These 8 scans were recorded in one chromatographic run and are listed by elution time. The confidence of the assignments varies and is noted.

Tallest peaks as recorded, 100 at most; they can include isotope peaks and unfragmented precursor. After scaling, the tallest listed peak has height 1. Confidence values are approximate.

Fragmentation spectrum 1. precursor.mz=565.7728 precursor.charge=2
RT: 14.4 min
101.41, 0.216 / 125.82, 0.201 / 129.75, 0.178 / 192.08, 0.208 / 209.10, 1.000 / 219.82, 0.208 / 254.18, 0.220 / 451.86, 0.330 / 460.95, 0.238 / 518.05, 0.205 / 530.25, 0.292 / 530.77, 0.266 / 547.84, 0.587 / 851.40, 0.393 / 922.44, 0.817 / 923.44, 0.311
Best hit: AHASSC(cam)ALGTR
Conf.: fairly confident
Matched intensity: 50% | Species: Bacillus atrophaeus
Matched peaks: 209.10 (b2), 922.44 (y9), 851.40 (y8), 923.44 (y9 isotope), 530.25 (y10++)

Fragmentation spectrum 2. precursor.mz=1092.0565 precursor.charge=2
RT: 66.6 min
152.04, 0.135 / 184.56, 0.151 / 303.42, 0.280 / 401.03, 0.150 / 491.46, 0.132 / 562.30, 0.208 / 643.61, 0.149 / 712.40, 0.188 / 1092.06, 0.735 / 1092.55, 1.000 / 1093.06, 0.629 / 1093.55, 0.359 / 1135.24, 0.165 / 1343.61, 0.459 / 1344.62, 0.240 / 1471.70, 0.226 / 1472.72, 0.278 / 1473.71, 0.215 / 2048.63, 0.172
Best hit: GNKVDVVKGEAYFVDSNSVR
Conf.: tentative
Matched peaks: 1092.06 (prec++), 1343.61 (y12), 1344.62 (y12 isotope), 1471.70 (y13), 562.30 (y5), 712.40 (b7)

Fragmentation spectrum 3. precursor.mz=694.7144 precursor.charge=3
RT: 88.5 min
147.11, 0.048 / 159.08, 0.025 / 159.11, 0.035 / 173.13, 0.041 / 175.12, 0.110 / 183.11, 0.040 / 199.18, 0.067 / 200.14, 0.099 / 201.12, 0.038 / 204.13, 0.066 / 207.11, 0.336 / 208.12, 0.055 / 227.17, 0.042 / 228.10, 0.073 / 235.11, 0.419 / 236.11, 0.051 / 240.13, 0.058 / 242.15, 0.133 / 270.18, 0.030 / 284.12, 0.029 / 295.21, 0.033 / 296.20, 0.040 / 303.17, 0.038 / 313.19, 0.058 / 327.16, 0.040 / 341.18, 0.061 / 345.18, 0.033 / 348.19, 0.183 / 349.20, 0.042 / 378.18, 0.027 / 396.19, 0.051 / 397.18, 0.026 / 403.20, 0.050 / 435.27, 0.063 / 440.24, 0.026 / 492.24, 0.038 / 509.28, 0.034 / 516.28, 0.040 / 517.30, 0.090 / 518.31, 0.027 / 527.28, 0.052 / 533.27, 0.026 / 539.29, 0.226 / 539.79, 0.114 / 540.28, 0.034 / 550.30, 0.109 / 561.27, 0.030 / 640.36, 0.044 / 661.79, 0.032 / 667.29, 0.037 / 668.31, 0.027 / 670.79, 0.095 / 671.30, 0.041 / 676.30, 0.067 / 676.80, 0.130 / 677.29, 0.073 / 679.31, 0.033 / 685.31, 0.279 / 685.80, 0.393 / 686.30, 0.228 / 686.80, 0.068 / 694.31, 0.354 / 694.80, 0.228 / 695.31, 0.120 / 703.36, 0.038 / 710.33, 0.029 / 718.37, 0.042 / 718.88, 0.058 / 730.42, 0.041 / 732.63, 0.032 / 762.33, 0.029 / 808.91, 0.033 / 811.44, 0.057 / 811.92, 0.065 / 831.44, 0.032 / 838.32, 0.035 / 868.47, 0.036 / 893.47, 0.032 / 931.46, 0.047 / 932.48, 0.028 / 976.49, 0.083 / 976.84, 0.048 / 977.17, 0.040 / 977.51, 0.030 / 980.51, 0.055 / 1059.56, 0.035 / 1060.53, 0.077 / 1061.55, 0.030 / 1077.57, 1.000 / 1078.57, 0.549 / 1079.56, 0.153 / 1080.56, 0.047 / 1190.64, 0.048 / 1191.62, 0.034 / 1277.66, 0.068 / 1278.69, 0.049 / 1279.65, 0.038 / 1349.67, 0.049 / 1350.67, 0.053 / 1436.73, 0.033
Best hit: AYILSVGTSIPSYNVNQKK
Conf.: confident
Matched intensity: 47% | Species: Bacillus atrophaeus
Matched peaks: 1077.57 (y9), 1078.57 (y9 isotope), 235.11 (b2), 207.11 (a2), 539.29 (y9++), 348.19 (b3), 1079.56 (y9 2nd isotope), 539.79 (y9++ isotope), 517.30 (y4), 1060.53 (y9-NH3), 1277.66 (y11), 199.18 (int. IL-CO), 811.44 (y15++), 980.51 (y8), 208.12 (a2 isotope), 236.11 (b2 isotope), 1190.64 (y10), 147.11 (y1), 1080.56 (y9 3rd isotope), 227.17 (int. IL), 349.20 (b3 isotope), 718.37 (y13++), 730.42 (y6), 173.13 (int. LS-CO), 183.11 (int. LS-H2O), 201.12 (int. LS), 1059.56 (y9-H2O), 345.18 (int. SVGT), 893.47 (y7), 561.27 (int. PSYNV), 518.31 (y4 isotope), 159.08 (int. GT)

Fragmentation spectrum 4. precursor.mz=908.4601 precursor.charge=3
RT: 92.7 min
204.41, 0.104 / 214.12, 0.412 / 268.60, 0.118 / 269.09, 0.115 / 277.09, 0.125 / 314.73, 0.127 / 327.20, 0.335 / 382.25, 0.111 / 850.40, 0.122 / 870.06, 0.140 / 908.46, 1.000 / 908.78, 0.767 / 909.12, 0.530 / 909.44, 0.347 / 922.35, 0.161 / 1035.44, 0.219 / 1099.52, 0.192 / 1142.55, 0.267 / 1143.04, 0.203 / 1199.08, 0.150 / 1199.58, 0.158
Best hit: VNLLSAKEEITYAQKIEEGDEESK
Conf.: tentative
Matched peaks: 214.12 (b2), 327.20 (b3), 1035.44 (y9), 922.35 (y8), 1199.58 (y21++ isotope), 1199.08 (y21++)

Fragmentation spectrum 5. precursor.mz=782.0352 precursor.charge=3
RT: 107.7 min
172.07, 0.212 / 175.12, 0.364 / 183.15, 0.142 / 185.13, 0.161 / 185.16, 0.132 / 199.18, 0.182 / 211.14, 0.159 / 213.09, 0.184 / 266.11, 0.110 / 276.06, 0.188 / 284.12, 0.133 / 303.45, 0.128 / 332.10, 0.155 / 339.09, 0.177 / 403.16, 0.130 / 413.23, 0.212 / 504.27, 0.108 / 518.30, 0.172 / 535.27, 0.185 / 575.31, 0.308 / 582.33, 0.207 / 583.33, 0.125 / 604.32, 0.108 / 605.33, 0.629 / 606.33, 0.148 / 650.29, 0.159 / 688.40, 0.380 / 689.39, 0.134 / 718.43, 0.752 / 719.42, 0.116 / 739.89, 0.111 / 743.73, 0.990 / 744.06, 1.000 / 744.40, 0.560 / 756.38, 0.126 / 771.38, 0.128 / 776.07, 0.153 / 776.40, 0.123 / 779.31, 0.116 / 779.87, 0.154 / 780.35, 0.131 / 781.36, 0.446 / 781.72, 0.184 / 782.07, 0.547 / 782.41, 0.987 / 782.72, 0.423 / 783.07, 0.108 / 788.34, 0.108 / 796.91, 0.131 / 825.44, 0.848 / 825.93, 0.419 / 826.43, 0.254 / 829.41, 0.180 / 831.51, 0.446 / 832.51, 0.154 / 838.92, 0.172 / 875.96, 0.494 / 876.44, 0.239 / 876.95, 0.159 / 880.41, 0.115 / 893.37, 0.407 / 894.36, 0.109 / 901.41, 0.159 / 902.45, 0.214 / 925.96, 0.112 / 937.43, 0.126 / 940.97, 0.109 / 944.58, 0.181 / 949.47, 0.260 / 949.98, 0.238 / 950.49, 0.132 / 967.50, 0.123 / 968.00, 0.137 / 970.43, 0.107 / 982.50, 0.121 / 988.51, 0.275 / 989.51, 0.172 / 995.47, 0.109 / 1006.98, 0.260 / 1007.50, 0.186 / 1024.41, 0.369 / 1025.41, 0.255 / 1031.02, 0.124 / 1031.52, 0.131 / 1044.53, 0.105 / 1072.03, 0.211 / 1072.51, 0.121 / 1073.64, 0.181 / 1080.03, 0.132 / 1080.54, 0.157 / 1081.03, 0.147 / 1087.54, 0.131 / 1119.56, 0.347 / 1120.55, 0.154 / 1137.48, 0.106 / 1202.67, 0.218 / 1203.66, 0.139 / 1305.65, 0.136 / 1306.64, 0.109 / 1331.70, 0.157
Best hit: GNC(cam)DFTGNFEEELILSAGSKR
Conf.: confident
Matched intensity: 27% | Species: Bacillus atrophaeus
Matched peaks: 825.44 (y15++), 718.43 (y7), 605.33 (y6), 875.96 (y16++), 831.51 (y8), 175.12 (y1), 949.47 (y17++), 1006.98 (y18++), 949.98 (y17++ isotope), 1202.67 (y11), 172.07 (b2), 944.58 (y9), 1073.64 (y10), 518.30 (y5), 1331.70 (y12), 332.10 (b3), 832.51 (y8 isotope), 606.33 (y6 isotope), 950.49 (y17++ 2nd isotope), 796.91 (y14++), 739.89 (y13++), 940.97 (y17-NH3++)

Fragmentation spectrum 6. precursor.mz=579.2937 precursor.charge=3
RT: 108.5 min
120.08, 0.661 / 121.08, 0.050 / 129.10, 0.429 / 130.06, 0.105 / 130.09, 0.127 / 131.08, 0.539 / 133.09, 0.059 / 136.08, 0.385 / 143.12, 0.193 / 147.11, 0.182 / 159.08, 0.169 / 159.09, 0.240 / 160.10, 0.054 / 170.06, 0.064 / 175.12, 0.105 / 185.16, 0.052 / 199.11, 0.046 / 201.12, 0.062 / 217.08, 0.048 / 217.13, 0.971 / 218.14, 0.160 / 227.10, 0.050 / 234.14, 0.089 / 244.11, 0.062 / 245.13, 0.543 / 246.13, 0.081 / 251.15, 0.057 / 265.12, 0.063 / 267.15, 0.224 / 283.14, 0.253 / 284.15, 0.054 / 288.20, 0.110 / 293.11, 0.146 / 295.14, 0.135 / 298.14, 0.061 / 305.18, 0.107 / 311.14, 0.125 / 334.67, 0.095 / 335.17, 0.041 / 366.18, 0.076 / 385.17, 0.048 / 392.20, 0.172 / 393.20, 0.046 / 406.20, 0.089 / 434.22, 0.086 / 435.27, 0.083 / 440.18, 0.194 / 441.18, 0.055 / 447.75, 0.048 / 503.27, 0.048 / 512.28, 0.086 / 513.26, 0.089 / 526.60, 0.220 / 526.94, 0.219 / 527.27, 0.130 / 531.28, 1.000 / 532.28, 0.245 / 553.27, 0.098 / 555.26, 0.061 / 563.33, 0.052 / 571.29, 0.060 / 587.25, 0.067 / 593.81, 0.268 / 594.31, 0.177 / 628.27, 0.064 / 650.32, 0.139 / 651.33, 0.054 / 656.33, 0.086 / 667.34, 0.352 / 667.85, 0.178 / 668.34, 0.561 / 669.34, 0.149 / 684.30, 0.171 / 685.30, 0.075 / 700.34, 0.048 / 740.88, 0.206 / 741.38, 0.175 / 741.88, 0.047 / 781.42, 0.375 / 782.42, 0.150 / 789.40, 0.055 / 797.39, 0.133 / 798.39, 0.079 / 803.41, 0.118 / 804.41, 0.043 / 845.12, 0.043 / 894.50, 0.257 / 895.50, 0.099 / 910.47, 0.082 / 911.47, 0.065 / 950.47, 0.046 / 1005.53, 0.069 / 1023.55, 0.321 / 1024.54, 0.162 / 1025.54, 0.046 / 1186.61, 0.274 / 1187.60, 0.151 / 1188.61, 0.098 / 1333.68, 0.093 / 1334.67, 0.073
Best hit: SAPFFYEILHPEASK
Conf.: confident
Matched intensity: 85% | Species: Bacillus atrophaeus
Matched peaks: 531.28 (y5), 217.13 (int. PF-CO), 120.08 (F immonium), 668.34 (y6), 245.13 (int. PF), 131.08 (a2), 129.10 (y1-H2O), 136.08 (Y immonium), 781.42 (y7), 667.34 (y11++), 1023.55 (y9), 1186.61 (y10), 593.81 (y10++), 894.50 (y8), 283.14 (int. FY-CO), 532.28 (y5 isotope), 267.15 (int. FF-CO), 526.60 (y13+++), 526.94 (y13+++ isotope), 740.88 (y12++), 440.18 (int. FYE), 147.11 (y1), 667.85 (y11++ isotope), 594.31 (y10++ isotope), 741.38 (y12++ isotope), 392.20 (int. PFF), 159.08 (b2), 1024.54 (y9 isotope), 218.14 (int. PF-CO isotope), 1187.60 (b10-H2O), 782.42 (y7 isotope), 669.34 (y6 isotope), 293.11 (int. YE), 650.32 (y6-H2O), 295.14 (int. FF), 797.39 (int. PFFYEI), 527.27 (y13+++ 2nd isotope), 130.09 (y1-NH3), 311.14 (int. FY), 305.18 (y3), 895.50 (y8 isotope), 553.27 (int. FYEI), 334.67 (y6++), 1333.68 (y11), 406.20 (int. YEI), 513.26 (y5-H2O), 234.14 (y2), 512.28 (y9++), 434.22 (y4), 246.13 (int. PF isotope), 798.39 (int. PFFYEI isotope), 1334.67 (y11 isotope), 587.25 (int. FFYE), 265.12 (int. YE-CO), 555.26 (int. PFFY), 298.14 (int. PEA), 251.15 (int. LH), 789.40 (y13++), 441.18 (int. FYE isotope), 284.15 (int. FY-CO isotope), 651.33 (y6-H2O isotope), 227.10 (int. PE), 121.08 (F immonium isotope), 447.75 (y8++), 503.27 (y9-H2O++), 385.17 (int. PEAS), 741.88 (y12++ 2nd isotope), 393.20 (int. PFF isotope), 199.11 (int. PE-CO), 1025.54 (y9 2nd isotope), 335.17 (y6++ isotope)

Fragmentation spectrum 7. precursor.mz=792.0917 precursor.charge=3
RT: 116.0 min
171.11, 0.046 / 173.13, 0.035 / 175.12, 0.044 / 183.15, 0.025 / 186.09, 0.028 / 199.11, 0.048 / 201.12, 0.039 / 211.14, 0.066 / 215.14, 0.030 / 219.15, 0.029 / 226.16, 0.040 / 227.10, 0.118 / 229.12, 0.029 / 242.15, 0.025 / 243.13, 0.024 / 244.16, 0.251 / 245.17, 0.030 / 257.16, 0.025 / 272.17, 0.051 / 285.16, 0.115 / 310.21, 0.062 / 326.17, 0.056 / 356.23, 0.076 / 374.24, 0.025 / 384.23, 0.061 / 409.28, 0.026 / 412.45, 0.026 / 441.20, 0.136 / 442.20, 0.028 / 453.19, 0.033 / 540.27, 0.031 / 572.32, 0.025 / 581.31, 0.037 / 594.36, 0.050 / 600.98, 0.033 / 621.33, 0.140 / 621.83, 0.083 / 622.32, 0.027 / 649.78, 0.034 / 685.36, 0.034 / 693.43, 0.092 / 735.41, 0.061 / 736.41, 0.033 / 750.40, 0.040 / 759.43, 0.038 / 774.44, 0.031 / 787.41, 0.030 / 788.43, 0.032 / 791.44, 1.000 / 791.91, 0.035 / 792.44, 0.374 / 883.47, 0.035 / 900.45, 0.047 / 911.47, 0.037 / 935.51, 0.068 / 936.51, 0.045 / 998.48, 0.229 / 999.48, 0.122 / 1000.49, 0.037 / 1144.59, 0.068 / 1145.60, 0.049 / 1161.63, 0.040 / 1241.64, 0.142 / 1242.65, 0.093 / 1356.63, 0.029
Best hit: VANVPIVPEVDPPEELFAVDPK
Conf.: fairly confident
Matched intensity: 34% | Species: Bacillus atrophaeus
Matched peaks: 244.16 (y2), 1241.64 (y11), 621.33 (y11++), 441.20 (int. PEVD), 285.16 (b3), 1242.65 (y11 isotope), 693.43 (b7), 621.83 (y11++ isotope), 356.23 (a4), 1144.59 (y10), 310.21 (int. VPI), 384.23 (b4), 326.17 (int. VPE), 594.36 (b6), 1145.60 (y10 isotope), 171.11 (b2), 226.16 (y2-H2O), 245.17 (y2 isotope), 442.20 (int. PEVD isotope), 622.32 (y11++ 2nd isotope), 409.28 (int. VPIV), 257.16 (a3)

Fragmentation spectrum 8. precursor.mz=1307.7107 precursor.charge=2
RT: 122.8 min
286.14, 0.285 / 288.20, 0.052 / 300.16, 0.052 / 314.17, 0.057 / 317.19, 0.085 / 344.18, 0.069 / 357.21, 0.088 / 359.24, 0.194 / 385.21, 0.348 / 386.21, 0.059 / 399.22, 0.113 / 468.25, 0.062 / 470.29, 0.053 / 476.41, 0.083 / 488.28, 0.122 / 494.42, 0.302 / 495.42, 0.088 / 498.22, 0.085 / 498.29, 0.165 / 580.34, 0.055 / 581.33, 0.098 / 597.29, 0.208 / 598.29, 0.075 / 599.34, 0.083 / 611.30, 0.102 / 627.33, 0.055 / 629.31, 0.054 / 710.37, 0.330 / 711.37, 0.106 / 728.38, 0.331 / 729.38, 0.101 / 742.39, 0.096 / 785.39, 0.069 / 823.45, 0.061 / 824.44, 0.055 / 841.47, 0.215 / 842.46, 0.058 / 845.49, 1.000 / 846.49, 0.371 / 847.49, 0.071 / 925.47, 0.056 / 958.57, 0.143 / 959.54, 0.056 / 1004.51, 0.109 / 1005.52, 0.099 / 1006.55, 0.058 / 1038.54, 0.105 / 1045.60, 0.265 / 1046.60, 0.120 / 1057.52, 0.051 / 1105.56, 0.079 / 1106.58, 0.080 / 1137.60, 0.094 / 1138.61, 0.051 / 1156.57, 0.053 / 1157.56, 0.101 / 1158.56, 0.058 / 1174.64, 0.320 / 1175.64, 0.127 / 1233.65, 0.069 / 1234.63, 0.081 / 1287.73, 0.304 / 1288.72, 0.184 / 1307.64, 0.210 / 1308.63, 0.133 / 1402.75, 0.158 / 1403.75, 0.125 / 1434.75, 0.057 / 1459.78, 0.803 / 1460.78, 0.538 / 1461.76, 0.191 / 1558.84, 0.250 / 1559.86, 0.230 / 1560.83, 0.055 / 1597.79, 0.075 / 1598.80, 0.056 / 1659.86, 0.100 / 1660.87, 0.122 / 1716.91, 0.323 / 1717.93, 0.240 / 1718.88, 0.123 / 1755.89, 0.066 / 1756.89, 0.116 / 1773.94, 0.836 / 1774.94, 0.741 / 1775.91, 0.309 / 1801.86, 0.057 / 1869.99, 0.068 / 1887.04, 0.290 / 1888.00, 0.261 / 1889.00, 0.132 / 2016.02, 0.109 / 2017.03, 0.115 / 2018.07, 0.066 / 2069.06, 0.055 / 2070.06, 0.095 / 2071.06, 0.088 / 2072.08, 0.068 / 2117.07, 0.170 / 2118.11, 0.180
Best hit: ADVVITEIGGTVGDIESLPFLEAIR
Conf.: fairly confident
Matched intensity: 67% | Species: Bacillus atrophaeus
Matched peaks: 845.49 (y7), 1773.94 (y17), 1459.78 (y13), 1774.94 (y17 isotope), 1460.78 (y13 isotope), 846.49 (y7 isotope), 385.21 (b4), 728.38 (b7), 710.37 (b7-H2O), 1716.91 (y16), 1174.64 (y10), 1287.73 (y11), 1887.04 (y18), 286.14 (b3), 1045.60 (y9), 1558.84 (y14), 1717.93 (y16 isotope), 1559.86 (y14 isotope), 841.47 (b8), 359.24 (y3), 1288.72 (y11 isotope), 498.29 (b5), 1402.75 (y12), 958.57 (y8), 1175.64 (y10 isotope), 1403.75 (y12 isotope), 1660.87 (y15 isotope), 488.28 (y4), 1046.60 (y9 isotope), 1756.89 (y17-NH3), 711.37 (b7-H2O isotope), 1038.54 (b11-H2O), 1659.86 (y15), 581.33 (b6-H2O), 1137.60 (b12-H2O), 357.21 (a4), 599.34 (b6), 1106.58 (y21-H2O++), 847.49 (y7 2nd isotope), 344.18 (int. ITE), 1869.99 (y18-NH3), 823.45 (b8-H2O), 386.21 (b4 isotope), 314.17 (int. DVV), 470.29 (a5), 288.20 (y2), 300.16 (int. EIG), 1138.61 (b12-H2O isotope)

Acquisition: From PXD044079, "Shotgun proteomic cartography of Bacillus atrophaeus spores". The sample was taken from Bacillus atrophaeus ATCC 9372. The peptides come from proteins digested with trypsin. Instrument used: Q Exactive HF.